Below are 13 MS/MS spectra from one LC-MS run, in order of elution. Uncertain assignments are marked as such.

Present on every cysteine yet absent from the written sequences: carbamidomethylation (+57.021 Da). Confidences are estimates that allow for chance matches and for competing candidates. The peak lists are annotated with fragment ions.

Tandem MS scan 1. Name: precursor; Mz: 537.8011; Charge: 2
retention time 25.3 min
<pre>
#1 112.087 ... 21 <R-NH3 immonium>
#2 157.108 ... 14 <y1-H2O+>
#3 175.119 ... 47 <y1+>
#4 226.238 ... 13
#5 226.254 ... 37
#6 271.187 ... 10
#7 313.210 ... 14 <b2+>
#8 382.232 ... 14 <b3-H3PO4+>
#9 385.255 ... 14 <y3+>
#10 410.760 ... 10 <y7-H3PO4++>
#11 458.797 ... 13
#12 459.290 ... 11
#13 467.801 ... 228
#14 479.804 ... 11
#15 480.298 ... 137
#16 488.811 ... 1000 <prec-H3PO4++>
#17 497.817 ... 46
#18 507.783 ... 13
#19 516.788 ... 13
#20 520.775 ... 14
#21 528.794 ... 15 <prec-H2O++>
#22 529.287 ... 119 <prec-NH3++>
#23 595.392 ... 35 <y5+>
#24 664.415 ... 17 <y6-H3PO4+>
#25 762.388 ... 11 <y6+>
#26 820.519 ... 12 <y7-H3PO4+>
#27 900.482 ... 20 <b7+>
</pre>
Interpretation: RRS[+79.9663]PLPLR
Match probability: 0.99
Lower-ranked matches: n/a
Intensity explained: 71%
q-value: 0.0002
Residues whose order the peaks leave open: P4-L5, P6-L7

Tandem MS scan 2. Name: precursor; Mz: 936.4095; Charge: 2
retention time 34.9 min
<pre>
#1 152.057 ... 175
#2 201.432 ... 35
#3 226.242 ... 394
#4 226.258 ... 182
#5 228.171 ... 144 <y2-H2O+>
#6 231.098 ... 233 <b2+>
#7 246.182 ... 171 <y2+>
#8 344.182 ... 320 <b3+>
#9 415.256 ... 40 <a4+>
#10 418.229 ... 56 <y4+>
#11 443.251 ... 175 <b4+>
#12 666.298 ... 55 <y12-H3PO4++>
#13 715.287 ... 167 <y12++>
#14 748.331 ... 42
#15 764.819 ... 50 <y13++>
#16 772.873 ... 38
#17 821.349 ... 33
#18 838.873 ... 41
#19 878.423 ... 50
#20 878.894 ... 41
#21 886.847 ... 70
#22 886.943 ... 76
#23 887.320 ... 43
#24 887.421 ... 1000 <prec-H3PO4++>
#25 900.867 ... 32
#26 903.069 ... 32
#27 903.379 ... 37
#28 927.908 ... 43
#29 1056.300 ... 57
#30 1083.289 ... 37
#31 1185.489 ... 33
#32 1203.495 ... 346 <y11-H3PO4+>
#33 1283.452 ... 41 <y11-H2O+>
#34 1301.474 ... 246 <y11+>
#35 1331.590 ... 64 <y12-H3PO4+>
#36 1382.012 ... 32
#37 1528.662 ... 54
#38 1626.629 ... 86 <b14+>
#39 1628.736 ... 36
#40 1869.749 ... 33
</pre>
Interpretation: TEIVKPESCS[+79.9663]NEGDVK
Match probability: 0.45
Lower-ranked matches: TEIVKPES[+79.9663]CSNEGDVK (0.45)
The peaks do not settle the modification site.

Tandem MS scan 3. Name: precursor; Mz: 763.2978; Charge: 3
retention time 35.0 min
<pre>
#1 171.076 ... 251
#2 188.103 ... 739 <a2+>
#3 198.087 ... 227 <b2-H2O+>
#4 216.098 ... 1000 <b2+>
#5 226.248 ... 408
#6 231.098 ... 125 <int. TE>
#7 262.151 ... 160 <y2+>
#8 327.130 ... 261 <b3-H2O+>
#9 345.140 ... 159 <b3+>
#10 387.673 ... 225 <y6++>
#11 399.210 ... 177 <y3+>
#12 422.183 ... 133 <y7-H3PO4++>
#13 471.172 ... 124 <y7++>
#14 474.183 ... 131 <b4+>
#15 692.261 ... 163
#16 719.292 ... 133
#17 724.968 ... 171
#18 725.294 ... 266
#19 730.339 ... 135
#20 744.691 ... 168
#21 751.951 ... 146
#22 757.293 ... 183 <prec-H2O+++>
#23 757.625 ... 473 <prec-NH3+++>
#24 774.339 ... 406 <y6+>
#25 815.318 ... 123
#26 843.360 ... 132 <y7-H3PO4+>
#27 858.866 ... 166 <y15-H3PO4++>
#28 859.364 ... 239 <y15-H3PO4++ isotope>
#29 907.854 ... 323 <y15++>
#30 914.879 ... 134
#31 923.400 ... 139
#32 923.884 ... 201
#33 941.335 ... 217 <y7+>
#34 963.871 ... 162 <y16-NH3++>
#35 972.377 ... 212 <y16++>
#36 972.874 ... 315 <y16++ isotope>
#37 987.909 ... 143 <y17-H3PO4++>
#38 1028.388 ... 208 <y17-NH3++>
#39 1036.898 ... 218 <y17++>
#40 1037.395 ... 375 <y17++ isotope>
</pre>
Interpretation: NTEEGEM[+15.9949]VNNNVS[+79.9663]PM[+15.9949]MHSR
Match probability: 0.50
Lower-ranked matches: NTEEGEM[+15.9949]VNNNVS[+79.9663]PMM[+15.9949]HSR (0.40)
The peaks do not settle the modification site.

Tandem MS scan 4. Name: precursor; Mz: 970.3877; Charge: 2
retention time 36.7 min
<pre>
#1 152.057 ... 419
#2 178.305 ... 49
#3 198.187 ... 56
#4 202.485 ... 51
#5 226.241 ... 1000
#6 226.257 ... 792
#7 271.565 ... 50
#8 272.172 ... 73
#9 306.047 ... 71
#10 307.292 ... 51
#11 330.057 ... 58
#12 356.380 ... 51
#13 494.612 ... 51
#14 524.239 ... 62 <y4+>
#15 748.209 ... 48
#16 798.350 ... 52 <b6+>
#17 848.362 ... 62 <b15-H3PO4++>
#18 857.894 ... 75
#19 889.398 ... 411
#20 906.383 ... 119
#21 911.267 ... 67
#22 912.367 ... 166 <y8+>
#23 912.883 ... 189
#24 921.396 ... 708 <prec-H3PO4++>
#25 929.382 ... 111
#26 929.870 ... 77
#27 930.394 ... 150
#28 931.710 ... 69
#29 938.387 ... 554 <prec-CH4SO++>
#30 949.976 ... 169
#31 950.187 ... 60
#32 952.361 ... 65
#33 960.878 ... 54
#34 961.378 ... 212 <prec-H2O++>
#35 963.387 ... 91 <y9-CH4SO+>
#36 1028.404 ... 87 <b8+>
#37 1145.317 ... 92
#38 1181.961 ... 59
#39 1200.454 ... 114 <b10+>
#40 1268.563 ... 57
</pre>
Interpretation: M[+15.9949]RS[+79.9663]TLLDDGDESM[+15.9949]TEK
Match probability: 0.55
Lower-ranked matches: M[+15.9949]RST[+79.9663]LLDDGDESM[+15.9949]TEK (0.35)
The peaks do not settle the modification site.

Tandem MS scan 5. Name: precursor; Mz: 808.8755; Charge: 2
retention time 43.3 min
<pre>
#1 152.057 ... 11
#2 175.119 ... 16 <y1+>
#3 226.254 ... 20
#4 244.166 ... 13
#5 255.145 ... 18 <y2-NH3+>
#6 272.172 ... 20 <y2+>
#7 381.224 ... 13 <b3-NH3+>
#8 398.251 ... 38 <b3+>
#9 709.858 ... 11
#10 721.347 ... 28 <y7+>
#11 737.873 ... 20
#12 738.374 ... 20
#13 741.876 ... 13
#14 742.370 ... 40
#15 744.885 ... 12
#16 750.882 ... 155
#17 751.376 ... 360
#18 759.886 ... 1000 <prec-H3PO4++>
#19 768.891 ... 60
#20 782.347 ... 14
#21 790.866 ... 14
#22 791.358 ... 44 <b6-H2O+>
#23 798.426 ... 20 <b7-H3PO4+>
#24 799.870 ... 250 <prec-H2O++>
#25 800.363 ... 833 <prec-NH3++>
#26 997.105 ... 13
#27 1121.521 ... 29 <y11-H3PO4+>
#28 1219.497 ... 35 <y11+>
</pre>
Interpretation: QLRPS[+79.9663]FSSSSSTPR
Match probability: 0.50
Lower-ranked matches: QLRPSFS[+79.9663]SSSSTPR (0.35)
The peaks do not settle the modification site.

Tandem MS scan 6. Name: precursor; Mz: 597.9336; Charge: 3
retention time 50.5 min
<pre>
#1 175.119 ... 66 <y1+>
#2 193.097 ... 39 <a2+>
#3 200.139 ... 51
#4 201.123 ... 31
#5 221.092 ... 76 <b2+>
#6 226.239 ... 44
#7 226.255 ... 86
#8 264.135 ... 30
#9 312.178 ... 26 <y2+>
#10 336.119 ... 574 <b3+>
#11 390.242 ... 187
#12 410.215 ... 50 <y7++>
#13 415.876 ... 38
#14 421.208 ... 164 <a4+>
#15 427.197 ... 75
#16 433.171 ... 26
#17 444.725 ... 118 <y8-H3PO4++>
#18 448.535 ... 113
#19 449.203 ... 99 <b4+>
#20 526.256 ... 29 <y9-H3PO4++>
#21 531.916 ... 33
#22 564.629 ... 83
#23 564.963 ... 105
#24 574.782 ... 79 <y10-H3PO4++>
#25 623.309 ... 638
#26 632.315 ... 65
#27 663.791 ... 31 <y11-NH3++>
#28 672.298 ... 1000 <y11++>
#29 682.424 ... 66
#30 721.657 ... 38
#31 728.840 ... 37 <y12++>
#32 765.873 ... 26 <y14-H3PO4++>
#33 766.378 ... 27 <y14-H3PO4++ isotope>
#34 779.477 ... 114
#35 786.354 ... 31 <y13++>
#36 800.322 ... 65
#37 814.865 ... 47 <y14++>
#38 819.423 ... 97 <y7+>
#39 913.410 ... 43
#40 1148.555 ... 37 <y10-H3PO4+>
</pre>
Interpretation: YGDLPPYS[+79.9663]PVSSHHR
Match probability: 0.95
Lower-ranked matches: n/a
Intensity explained: 58%
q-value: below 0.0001
Residues whose order the peaks leave open: P5-S8, P9-H13

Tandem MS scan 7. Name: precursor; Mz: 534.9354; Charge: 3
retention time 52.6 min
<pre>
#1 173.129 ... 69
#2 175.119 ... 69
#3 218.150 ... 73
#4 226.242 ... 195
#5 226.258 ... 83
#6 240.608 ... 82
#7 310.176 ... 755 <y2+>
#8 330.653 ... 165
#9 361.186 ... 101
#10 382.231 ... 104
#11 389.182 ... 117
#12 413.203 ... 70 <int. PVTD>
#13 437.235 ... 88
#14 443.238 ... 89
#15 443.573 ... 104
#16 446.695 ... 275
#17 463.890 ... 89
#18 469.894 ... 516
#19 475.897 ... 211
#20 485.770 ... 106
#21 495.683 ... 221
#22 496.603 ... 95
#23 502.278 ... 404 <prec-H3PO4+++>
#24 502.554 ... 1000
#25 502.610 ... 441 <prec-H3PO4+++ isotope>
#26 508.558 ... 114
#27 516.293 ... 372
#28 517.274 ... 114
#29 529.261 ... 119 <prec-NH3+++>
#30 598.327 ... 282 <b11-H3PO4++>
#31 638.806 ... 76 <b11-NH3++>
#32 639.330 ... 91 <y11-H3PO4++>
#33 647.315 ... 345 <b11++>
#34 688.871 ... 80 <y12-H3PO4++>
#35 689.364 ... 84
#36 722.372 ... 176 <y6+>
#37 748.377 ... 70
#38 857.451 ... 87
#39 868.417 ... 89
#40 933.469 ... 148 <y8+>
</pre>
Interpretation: KVS[+79.9663]FKPNPVTDYK
Match probability: 0.90
Lower-ranked matches: n/a
Intensity explained: 38%
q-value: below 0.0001
Residues whose order the peaks leave open: K1-K5, P6-N7, P8-D11, Y12-K13

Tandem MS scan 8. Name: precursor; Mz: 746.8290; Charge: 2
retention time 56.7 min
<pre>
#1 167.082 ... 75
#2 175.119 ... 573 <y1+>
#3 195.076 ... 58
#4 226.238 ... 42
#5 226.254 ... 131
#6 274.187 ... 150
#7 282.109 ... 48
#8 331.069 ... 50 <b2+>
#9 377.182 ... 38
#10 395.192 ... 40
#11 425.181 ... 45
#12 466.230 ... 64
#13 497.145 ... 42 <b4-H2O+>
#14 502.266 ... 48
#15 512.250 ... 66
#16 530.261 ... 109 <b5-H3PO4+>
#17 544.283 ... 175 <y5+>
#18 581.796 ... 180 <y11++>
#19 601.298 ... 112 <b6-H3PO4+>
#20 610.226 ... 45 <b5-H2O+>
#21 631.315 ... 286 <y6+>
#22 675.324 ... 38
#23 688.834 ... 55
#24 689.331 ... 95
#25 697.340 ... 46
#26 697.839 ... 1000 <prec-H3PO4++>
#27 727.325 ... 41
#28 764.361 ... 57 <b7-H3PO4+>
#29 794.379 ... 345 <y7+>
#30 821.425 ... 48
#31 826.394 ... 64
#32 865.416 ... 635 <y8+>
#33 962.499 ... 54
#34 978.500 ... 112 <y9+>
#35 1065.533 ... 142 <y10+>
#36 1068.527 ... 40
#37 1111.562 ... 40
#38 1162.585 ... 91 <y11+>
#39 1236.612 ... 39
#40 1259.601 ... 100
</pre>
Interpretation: YS[+79.9663]PSIAYSPSNAR
Match probability: 0.99
Lower-ranked matches: n/a
Intensity explained: 73%
Residues whose order the peaks leave open: Y1-S2, P9-A12

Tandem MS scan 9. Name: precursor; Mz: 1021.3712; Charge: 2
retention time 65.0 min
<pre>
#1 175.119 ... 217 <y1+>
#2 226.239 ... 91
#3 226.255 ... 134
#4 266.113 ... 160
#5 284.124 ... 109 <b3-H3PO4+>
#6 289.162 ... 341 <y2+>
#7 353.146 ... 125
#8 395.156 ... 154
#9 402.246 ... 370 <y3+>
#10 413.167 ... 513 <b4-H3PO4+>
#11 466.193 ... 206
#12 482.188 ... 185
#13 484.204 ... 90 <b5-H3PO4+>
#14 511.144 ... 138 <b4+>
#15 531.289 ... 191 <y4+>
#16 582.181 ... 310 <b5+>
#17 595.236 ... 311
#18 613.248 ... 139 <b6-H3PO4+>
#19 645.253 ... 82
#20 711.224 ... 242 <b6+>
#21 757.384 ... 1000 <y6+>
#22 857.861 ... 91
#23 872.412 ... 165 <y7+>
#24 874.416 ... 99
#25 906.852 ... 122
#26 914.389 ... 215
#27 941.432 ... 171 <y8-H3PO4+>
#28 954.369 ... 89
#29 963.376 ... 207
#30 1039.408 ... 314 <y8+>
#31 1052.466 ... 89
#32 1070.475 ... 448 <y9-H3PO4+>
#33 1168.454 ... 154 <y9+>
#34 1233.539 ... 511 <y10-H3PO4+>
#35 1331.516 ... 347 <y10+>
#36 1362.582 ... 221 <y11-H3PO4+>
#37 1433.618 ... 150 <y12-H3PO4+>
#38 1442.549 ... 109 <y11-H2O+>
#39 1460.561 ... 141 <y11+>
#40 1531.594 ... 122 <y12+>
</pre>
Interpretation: [+42.0106]-AT[+79.9663]SEAEYES[+79.9663]DPEELNR
Match probability: 0.50
Lower-ranked matches: [+42.0106]-ATS[+79.9663]EAEYES[+79.9663]DPEELNR (0.45)
The peaks do not settle the modification site.

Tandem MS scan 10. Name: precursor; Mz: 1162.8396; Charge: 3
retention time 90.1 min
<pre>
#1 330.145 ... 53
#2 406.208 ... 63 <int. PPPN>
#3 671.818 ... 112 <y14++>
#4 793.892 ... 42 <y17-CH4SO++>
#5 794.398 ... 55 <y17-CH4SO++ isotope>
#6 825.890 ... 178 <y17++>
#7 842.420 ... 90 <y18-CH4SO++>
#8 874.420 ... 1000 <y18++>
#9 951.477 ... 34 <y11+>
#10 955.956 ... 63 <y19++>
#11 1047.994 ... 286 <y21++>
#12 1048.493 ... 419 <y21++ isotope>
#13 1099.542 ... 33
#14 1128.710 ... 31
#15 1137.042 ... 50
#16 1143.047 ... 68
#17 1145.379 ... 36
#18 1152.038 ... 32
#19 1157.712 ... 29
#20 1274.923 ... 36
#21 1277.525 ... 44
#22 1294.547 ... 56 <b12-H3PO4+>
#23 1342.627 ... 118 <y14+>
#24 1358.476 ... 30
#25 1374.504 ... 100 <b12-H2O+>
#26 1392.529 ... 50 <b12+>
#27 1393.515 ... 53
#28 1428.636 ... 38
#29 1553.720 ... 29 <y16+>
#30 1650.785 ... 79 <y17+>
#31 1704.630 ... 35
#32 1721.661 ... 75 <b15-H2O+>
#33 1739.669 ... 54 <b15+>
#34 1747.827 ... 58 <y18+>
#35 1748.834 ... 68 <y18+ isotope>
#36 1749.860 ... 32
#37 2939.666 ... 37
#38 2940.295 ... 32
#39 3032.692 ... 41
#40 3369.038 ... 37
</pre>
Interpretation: S[+79.9663]M[+15.9949]SGELYNNNSVPSYPPPNPM[+15.9949]FTGSTSGASGVK
Match probability: 0.25
Lower-ranked matches: SM[+15.9949]S[+79.9663]GELYNNNSVPSYPPPNPM[+15.9949]FTGSTSGASGVK (0.15); SM[+15.9949]SGELYNNNS[+79.9663]VPSYPPPNPM[+15.9949]FTGSTSGASGVK (0.10); SM[+15.9949]SGELY[+79.9663]NNNSVPSYPPPNPM[+15.9949]FTGSTSGASGVK (0.10)
The peaks do not settle the modification site.

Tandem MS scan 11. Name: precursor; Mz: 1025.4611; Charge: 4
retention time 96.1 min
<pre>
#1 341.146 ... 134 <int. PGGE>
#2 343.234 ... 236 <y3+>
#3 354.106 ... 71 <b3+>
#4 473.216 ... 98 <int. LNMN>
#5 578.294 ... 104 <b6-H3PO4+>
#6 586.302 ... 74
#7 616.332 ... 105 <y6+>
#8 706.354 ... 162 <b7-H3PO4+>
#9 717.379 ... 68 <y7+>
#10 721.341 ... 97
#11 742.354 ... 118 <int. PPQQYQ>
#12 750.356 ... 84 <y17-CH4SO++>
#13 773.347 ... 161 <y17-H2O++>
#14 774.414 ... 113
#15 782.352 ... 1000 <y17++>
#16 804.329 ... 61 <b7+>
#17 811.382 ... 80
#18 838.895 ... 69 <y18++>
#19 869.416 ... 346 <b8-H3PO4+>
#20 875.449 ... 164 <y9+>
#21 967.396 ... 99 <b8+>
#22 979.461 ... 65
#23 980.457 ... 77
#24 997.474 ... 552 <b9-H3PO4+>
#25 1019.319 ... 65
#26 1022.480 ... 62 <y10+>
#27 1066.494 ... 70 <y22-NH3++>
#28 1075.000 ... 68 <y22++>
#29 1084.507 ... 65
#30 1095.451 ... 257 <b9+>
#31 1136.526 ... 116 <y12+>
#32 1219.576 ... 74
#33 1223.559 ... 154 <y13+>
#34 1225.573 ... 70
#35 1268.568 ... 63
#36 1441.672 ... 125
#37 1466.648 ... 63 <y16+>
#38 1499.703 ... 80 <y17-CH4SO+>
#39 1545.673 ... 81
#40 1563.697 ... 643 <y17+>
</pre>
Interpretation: SVS[+79.9663]PPQQYQPNSAGENSVLNMNLPGGESGGM[+15.9949]TGTGSEPVK
Match probability: 0.60
Lower-ranked matches: S[+79.9663]VSPPQQYQPNSAGENSVLNMNLPGGESGGM[+15.9949]TGTGSEPVK (0.30)
The peaks do not settle the modification site.

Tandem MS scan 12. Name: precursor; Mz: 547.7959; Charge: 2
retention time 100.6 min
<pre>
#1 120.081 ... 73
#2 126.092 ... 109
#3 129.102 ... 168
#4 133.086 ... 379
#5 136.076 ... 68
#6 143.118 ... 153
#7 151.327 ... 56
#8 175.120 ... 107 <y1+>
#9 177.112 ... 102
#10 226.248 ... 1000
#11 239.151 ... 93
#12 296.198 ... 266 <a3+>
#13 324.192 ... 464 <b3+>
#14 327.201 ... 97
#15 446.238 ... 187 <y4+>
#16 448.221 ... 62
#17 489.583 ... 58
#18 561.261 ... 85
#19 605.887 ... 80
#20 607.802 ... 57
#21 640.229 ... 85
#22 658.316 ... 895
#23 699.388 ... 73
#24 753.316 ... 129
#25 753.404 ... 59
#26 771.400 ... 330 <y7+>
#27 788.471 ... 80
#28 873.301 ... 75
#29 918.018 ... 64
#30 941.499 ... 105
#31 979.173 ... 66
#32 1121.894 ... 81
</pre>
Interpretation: [-17.0265]-QIVVEPPSSR
Match probability: 0.90
Lower-ranked matches: n/a
Intensity explained: 24%
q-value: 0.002
Residues whose order the peaks leave open: Q1-V3, V4-P6, P7-S9

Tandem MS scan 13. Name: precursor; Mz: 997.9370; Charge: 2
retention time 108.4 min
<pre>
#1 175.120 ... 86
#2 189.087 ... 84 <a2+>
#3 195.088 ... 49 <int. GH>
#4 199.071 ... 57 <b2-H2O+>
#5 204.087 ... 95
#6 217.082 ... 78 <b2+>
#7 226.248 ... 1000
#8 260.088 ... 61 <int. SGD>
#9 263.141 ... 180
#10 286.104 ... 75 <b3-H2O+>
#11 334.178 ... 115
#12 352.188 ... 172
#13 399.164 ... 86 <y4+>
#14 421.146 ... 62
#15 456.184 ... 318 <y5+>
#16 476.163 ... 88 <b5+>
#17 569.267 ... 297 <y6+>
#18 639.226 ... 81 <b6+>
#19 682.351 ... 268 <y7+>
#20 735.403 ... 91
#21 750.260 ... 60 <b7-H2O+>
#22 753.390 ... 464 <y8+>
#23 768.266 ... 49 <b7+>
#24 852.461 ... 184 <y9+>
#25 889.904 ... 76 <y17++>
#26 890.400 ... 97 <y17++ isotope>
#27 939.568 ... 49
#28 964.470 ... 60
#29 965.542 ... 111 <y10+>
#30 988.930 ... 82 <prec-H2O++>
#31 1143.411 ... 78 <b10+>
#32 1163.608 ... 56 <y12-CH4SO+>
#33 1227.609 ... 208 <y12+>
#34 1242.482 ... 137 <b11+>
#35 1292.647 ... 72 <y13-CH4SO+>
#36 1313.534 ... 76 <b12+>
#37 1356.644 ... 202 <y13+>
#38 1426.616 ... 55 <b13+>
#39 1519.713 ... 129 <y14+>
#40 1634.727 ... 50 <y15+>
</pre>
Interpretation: DTSGDYEDM[+15.9949]LVALLGHGDA
Match probability: 0.99
Lower-ranked matches: n/a
Intensity explained: 66%
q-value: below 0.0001
Residues whose order the peaks leave open: D1-T2, S3-G4, D8-M9, H16-A19

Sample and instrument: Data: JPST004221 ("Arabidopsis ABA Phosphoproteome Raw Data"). Species of origin: Arabidopsis thaliana. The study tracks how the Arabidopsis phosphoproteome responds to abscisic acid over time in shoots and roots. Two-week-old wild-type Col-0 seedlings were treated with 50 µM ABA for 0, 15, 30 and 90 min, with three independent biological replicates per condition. Cleavage enzyme: trypsin. Peptides were fragmented with HCD and the spectra were recorded on Q Exactive.